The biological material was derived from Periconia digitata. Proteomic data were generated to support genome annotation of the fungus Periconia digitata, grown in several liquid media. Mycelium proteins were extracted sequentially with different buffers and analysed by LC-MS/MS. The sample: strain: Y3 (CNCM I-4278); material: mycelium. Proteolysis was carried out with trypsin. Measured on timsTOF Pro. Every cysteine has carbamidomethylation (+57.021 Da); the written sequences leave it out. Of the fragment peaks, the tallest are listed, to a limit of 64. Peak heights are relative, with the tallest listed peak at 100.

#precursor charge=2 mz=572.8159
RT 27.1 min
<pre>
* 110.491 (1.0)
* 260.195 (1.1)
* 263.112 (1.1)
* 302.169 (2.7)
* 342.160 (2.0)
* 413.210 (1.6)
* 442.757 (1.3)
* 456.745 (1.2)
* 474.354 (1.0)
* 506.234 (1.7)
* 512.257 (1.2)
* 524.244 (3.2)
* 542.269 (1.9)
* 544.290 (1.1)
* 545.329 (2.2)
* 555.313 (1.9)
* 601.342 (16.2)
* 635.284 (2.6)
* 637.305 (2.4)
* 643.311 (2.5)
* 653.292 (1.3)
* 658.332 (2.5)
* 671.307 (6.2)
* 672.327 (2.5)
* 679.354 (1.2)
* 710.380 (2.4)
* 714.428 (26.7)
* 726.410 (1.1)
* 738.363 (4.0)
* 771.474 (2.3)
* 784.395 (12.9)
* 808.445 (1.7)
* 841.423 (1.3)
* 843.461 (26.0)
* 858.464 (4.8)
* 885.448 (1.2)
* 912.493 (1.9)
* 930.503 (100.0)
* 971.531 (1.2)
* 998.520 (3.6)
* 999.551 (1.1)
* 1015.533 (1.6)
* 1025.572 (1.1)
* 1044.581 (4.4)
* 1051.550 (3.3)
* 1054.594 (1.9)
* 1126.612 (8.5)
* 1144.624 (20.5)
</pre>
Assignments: y2 260.195, y5 601.342, y6 714.428, y7 843.461, y8 930.503, b3 302.169, b5 544.290, b7 738.363, b8 885.448, b9 998.520, y8-H2O 912.493, y8-H2O++ 456.745, y9-H2O 1025.572, b4-H2O 413.210, a7 710.380, prec 1144.624
Top candidate: TLSELGHFLK (confidence 0.99)
Mods: none
Chemical formula: C53H85N13O15
Theoretical neutral mass: 1143.6288 Da
Error: -10.1 ppm
Matched intensity: 71%
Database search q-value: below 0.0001
Organism: Periconia digitata
Residues whose order the peaks leave open: T1-L2, G6-H7